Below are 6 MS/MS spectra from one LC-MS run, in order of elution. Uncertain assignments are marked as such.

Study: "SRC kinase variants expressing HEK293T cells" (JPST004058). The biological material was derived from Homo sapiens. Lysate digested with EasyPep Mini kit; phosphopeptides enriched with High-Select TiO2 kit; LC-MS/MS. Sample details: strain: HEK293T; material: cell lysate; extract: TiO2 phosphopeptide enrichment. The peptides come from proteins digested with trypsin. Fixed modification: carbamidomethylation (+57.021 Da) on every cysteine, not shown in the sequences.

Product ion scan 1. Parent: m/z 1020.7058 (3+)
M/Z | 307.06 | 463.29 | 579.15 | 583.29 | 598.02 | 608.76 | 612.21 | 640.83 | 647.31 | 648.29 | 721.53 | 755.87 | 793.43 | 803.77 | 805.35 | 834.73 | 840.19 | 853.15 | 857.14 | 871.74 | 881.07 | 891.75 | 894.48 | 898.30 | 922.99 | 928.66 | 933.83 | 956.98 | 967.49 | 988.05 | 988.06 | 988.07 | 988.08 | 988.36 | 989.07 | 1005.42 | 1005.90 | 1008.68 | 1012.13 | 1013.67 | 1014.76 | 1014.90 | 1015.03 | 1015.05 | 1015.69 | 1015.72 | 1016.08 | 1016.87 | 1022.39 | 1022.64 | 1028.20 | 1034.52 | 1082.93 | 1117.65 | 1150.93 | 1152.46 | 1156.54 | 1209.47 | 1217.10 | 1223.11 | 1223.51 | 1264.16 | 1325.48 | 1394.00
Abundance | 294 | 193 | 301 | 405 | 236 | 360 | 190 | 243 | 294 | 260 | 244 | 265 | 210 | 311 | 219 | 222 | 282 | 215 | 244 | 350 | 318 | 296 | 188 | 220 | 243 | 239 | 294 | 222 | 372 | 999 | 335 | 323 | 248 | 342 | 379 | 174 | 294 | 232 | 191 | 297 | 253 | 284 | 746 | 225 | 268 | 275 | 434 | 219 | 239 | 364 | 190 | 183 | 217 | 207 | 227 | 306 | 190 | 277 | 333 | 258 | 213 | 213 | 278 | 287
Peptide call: NY[Phospho]AESDHSEDEDNDNNS[Phospho]ATAEESTKK (0.10); else NY[Phospho]AESDHSEDEDNDNNSATAEES[Phospho]TKK (0.10); else NY[Phospho]AES[Phospho]DHSEDEDNDNNSATAEESTKK (0.10); else NY[Phospho]AESDHSEDEDNDNNSAT[Phospho]AEESTKK (0.10); else something unlisted (0.60)
Precursor neutral mass: 3059.096 Da
Matched peaks (top candidate):
988.05  precursor-H3PO4+++
1015.03  precursor-NH3+++
1150.93  y20++
463.29  y4

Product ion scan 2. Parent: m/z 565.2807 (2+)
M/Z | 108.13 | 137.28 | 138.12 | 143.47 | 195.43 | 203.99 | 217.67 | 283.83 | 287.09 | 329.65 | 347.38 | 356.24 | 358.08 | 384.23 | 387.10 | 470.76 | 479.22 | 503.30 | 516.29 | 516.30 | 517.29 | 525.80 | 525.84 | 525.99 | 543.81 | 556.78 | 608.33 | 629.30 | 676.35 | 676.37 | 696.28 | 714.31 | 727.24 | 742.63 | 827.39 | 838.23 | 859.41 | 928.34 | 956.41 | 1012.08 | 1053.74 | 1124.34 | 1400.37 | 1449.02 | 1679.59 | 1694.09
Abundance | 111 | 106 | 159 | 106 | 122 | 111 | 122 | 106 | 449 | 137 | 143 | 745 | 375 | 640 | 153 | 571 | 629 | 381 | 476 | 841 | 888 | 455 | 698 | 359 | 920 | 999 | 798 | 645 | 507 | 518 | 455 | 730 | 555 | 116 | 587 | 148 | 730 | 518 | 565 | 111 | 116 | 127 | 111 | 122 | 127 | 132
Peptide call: RNIY[Phospho]SLQR (0.99)
Mass error: +2.4 ppm | Backbone bonds with an ion: 5 of 7 | Precursor neutral mass: 1128.547 Da | Residues the ladder does not order: R1-N2, Q7-R8
Matched peaks:
556.78  precursor-NH3++
356.24  a3
714.31  b5
859.41  y6
384.23  b3
827.39  b6
956.41  y7-NH3
516.29  precursor-H3PO4++
696.28  b5-H2O
503.30  y4

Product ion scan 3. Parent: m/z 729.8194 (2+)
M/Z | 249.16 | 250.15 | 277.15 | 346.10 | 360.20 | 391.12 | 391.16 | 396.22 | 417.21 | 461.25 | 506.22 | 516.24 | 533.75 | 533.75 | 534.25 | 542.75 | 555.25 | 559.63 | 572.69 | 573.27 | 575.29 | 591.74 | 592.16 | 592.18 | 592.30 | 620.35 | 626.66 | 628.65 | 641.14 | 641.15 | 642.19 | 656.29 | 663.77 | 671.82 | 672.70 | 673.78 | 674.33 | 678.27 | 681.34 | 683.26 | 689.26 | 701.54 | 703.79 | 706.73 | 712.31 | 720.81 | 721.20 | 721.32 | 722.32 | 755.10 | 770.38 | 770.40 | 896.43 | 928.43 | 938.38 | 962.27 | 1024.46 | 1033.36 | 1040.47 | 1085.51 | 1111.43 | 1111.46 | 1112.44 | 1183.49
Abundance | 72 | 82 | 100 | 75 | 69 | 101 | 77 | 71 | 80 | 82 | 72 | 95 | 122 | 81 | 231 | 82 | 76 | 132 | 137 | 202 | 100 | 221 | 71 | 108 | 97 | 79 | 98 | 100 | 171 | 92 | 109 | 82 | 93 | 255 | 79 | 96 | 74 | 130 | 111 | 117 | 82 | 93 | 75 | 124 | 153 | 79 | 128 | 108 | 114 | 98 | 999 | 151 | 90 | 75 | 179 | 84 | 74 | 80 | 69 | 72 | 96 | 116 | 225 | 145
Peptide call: IYASSS[Phospho]PPDTGQR (0.50); else IYAS[Phospho]SSPPDTGQR (0.35); else IYASS[Phospho]SPPDTGQR (0.05)
Precursor neutral mass: 1457.624 Da
Matched peaks (top candidate):
770.38  y7
591.74  y11++
277.15  b2
1111.43  y10
689.26  b6
461.25  y4
542.75  y11-H3PO4++
656.29  y6-NH3
417.21  b4-H2O
720.81  precursor-H2O++
249.16  a2
360.20  y3

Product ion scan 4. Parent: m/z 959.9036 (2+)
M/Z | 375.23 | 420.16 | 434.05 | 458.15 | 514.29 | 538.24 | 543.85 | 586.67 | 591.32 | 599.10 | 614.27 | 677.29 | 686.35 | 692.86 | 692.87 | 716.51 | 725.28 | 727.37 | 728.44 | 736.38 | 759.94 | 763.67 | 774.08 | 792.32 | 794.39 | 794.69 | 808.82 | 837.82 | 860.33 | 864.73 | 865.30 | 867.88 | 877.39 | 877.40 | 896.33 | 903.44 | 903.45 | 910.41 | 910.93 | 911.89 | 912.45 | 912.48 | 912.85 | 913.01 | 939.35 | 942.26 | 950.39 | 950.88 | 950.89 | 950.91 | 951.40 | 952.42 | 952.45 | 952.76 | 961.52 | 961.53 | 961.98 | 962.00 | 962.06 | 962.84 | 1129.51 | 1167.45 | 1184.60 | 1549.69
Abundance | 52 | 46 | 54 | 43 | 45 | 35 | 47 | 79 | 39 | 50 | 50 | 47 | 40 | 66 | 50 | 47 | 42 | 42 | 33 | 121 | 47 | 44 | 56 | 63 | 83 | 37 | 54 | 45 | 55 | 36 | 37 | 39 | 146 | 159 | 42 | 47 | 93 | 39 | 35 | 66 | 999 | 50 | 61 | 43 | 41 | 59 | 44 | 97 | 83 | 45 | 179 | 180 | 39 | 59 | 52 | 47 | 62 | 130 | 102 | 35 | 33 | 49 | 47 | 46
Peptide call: ERDFEDPY[Phospho]NGPGSSLR (0.50); else ERDFEDPYNGPGS[Phospho]SLR (0.05); else something unlisted (0.45)
Precursor neutral mass: 1917.793 Da
Matched peaks (top candidate):
951.40  precursor-NH3++
950.89  precursor-H2O++
792.32  b6
808.82  y14-NH3++
375.23  y3
677.29  b5

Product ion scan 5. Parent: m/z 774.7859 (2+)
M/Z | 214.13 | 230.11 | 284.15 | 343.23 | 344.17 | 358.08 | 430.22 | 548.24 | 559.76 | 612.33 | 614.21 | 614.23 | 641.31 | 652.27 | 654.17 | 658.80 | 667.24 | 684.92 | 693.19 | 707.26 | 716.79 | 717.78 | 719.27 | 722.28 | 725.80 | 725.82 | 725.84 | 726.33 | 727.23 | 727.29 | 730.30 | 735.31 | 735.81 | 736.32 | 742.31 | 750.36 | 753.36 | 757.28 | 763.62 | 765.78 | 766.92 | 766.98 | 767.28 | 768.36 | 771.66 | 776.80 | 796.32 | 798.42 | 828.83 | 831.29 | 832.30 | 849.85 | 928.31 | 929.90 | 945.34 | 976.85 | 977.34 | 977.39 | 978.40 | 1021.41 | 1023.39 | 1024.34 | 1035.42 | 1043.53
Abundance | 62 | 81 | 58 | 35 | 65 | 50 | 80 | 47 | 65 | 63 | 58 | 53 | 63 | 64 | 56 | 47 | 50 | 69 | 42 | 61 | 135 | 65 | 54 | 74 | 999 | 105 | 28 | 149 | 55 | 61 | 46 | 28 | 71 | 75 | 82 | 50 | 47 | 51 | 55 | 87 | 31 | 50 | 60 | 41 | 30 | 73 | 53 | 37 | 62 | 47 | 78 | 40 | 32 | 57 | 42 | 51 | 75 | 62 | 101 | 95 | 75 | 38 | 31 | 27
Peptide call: RGS[Phospho]FSSENY[Phospho]WR (0.50); else RGSFS[Phospho]SENY[Phospho]WR (0.20); else RGSFSS[Phospho]ENY[Phospho]WR (0.20)
Precursor neutral mass: 1547.557 Da
Matched peaks (top candidate):
725.80  precursor-H3PO4++
765.78  precursor-H2O++
430.22  b4-H3PO4
344.17  y2-NH3
214.13  b2
831.29  b7
945.34  b8
928.31  b8-NH3

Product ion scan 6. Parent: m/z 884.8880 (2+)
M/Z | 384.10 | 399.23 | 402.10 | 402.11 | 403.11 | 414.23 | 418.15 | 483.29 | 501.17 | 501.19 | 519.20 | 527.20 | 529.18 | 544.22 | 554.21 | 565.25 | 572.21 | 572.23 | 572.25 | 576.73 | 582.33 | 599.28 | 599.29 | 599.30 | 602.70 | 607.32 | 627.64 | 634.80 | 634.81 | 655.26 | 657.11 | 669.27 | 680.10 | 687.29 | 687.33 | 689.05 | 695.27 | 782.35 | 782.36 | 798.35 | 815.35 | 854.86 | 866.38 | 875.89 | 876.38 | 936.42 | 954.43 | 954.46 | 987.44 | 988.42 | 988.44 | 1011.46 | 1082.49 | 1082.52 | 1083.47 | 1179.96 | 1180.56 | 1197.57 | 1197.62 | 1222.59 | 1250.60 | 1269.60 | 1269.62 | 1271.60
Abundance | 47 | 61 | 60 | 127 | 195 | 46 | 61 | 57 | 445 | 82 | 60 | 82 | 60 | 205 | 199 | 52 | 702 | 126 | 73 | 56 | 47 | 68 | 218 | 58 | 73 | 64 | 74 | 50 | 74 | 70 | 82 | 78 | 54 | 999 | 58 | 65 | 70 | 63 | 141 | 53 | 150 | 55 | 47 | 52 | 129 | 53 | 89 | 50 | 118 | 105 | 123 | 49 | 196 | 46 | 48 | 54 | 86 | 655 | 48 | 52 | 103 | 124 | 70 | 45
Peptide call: ASY[Phospho]VAPLTAQPATY[Phospho]R (0.99)
Mass error: -1.1 ppm | Backbone bonds with an ion: 9 of 14 | Precursor neutral mass: 1767.761 Da | Residues the ladder does not order: A1-Y3, T8-A9, P11-A12, Y14-R15
Matched peaks:
687.29  y5
572.21  b5
1197.57  y10
501.17  b4
599.29  y10++
544.22  a5
554.21  b5-H2O
1082.49  b10
815.35  y6
876.38  precursor-NH3++
402.11  b3
572.23  y4-H2O
987.44  y8
1250.60  b12
954.43  b9
1180.56  y10-NH3
501.19  y3-H2O
669.27  b6
782.35  b7
418.15  y2
519.20  y3
936.42  b9-H2O
1222.59  a12
875.89  precursor-H2O++
634.80  y11++
1083.47  y9-NH3
384.10  b3-H2O